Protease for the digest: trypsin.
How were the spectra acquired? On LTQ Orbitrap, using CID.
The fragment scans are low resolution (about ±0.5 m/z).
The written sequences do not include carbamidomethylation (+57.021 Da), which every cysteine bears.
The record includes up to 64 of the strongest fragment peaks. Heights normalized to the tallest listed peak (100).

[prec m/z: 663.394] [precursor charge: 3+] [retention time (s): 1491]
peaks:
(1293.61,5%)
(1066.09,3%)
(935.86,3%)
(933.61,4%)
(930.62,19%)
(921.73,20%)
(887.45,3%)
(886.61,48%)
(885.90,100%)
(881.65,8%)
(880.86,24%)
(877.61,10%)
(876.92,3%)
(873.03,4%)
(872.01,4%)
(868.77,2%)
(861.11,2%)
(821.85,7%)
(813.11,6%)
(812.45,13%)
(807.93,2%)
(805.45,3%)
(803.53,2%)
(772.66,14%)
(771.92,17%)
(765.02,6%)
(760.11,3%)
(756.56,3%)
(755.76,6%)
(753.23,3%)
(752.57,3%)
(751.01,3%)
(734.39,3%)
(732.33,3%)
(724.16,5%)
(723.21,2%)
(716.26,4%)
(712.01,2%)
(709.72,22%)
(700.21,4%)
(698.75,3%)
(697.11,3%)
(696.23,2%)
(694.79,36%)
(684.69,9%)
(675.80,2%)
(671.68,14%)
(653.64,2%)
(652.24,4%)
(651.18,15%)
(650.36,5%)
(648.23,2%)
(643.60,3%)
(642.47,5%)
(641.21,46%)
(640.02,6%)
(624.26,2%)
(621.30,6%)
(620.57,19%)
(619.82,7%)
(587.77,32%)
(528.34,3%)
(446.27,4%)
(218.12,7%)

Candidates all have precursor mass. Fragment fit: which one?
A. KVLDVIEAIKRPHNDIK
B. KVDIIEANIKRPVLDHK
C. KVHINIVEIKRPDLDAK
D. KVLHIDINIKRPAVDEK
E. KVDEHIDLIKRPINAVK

Which one? C, KVHINIVEIKRPDLDAK.

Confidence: confident, 99%
Peaks accounted for:
218.12: y2
446.27: y4
528.34: y9^2
642.47: y11^2
812.45: y14^2
880.86: y15^2
930.62: y16^2
933.61: b8
771.92: b13^2
885.90: b15^2
587.77: b10^2 or y15^3
921.73: b16^2 or y16-H2O^2